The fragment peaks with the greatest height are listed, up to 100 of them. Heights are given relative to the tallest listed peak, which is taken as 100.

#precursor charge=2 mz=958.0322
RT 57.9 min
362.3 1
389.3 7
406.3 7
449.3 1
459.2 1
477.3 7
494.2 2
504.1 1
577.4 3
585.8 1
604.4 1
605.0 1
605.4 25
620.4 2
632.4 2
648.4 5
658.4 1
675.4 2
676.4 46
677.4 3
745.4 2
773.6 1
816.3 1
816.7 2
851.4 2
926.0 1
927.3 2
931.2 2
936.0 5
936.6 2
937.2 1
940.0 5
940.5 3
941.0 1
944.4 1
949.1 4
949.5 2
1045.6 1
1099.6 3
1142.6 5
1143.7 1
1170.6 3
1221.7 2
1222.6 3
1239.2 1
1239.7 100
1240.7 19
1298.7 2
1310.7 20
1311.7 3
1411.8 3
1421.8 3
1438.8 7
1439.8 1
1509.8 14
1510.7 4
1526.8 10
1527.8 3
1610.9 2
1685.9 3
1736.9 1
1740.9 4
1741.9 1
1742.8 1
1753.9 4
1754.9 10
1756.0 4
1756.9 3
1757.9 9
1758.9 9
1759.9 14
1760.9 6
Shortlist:
* (tmtpro)-TAQAPPTQAQLDTLR, secure
Formula: C76[13C]7H140N22[15N]2O27
Precursor mass error: +0.2 ppm
Explained intensity: 72%
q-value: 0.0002
From protein: TolB protein (KY5_0227c, A0A291Q171)
Taxon: Streptomyces formicae
Observed mass: 1914.050 Da
Matched peaks:
- y3, 389.3
- b1, 406.3
- b2, 477.3
- a3, 577.4
- b3, 605.4
- a4, 648.4
- b4-H2O, 658.4
- b4, 676.4
- b4+i, 677.4
- parent-H2O²⁺, 949.1
- b8, 1099.6
- y10, 1142.6
- y10+i, 1143.7
- b9, 1170.6
- y11-NH3, 1222.6
- y11, 1239.7
- y11+i, 1240.7
- b10, 1298.7
- y12, 1310.7
- y12+i, 1311.7
- b11, 1411.8
- y13-NH3, 1421.8
- y13, 1438.8
- y13+i, 1439.8
- y14, 1509.8
- y14+i, 1510.7
- b12, 1526.8
- b12+i, 1527.8
- b14, 1740.9
- b14+i, 1741.9

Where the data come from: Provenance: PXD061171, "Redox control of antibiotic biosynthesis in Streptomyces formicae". Taxon: Streptomyces formicae. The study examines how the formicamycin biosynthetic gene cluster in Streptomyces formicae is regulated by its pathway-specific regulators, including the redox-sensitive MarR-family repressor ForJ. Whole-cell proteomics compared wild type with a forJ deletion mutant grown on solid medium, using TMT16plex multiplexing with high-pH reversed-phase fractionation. Sample conditions: material: whole-cell biomass; medium: SFM agar; time: 5 days growth. enzyme=trypsin. Fragmentation by CID; spectra measured on Orbitrap Eclipse. Fragment masses are of low resolution, good to about 0.5 m/z.